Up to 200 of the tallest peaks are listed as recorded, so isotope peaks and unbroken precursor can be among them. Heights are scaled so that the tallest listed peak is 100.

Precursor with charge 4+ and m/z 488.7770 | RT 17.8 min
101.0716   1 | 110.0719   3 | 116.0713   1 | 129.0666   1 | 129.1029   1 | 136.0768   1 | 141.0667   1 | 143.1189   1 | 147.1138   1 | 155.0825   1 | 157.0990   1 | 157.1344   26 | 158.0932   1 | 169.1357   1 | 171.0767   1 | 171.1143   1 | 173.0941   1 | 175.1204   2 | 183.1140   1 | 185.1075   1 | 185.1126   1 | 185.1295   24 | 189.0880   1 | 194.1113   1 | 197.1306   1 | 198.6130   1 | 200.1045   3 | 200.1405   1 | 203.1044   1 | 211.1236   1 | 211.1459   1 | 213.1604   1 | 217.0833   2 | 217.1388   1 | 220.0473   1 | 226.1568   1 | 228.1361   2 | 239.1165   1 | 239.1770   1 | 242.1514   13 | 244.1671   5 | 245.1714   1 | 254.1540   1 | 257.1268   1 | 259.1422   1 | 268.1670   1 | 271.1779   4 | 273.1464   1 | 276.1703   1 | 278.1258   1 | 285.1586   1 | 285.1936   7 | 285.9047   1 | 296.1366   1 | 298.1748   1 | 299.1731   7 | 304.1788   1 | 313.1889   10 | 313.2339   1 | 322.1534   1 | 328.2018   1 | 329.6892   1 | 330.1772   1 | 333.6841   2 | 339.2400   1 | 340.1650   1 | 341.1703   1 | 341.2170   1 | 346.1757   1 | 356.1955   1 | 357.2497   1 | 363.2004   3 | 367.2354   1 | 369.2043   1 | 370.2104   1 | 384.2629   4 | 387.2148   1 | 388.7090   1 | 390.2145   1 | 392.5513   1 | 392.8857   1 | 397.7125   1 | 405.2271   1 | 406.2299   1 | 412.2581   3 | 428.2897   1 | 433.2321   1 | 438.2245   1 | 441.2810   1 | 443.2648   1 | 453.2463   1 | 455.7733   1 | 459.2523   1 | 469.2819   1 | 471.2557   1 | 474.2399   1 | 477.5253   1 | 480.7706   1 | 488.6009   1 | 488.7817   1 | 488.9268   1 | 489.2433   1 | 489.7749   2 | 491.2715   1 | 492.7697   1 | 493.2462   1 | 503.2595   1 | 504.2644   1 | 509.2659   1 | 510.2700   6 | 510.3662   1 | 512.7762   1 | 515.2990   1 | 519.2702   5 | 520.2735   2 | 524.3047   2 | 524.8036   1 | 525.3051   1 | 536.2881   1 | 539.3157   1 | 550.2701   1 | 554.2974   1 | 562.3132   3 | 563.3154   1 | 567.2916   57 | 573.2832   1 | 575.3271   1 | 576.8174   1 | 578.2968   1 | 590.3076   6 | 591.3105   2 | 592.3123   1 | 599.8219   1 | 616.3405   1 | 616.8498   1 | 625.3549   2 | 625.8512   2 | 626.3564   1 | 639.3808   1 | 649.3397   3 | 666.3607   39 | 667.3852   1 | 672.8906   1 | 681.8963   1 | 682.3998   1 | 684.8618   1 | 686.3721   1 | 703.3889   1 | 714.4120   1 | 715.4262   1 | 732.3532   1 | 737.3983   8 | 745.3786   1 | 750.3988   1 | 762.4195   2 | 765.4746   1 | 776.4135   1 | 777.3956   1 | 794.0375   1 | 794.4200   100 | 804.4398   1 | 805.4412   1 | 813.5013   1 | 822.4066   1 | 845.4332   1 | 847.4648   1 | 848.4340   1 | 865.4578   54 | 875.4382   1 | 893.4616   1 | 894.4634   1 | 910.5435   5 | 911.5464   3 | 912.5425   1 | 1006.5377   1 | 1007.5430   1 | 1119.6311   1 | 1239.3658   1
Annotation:
147.1138 y1 +K
244.1671 y2 +P
357.2497 y3 +L
428.2897 y4 +A
910.5435 y9
455.7733 y9²⁺
524.3047 y10²⁺ +H
625.3549 y12²⁺ +TT
681.8963 y13²⁺ +L
304.1788 b2 +RF
405.2271 b3 +T
519.2702 b4 +N
590.3076 b5 +A
703.3889 b6 +L
804.4398 b7 +T
453.2463 b8²⁺ +T
129.1029 y1-H2O
226.1568 y2-H2O
339.2400 y3-H2O
515.2990 y10-H2O²⁺
672.8906 y13-H2O²⁺
387.2148 b3-H2O
194.1113 b3-H2O²⁺
573.2832 b5-NH3
686.3721 b6-NH3
512.7762 b9-H2O²⁺
562.3132 a5
101.0716 Imm-Q
110.0719 Imm-H
245.1714 y2 iso1
406.2299 b3 iso1
520.2735 b4 iso1
524.8036 y10²⁺ iso1
525.3051 y10²⁺ iso2
563.3154 a5 iso1
591.3105 b5 iso1
592.3123 b5 iso2
625.8512 y12²⁺ iso1
626.3564 y12²⁺ iso2
682.3998 y13²⁺ iso1
805.4412 b7 iso1
911.5464 y9 iso1
912.5425 y9 iso2
ID: RFTNALTTHPVTGQALPK - 90%
Modified residues: none
Elemental formula: C87H142N26O25
Precursor mass error: +7.6 ppm
Explained intensity: 11%
Cleavages seen: 12 of 17
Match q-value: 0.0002
Precursor neutral mass: 1951.079 Da
Order not shown by the fragments: R1-F2, P10-Q14
Likely interfering peptide: IAGAVGFSTR, 2+, precursor 489.77. Ions: y1 175.1204, b2 185.1295, b3 242.1514, y2 276.1703, b4 313.1889, y3 363.2004, b5 412.2581, b6 469.2819, y4 510.2700, y5 567.2916, y6 666.3607, y7 737.3983, y8 794.4200, y9 865.4578

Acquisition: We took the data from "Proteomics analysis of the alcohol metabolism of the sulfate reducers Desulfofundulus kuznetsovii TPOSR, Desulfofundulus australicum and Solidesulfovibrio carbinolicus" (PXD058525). Sample conditions: material: cells; genotype: wild type; treatment: electron donor: ethanol; dose: 20 mM; medium: sulfate basal medium with cobalt and vitamin B12; time: mid-exponential phase. Digestion of the proteins employed trypsin. Acquisition details: instrument Orbitrap Exploris 480, fragmentation HCD.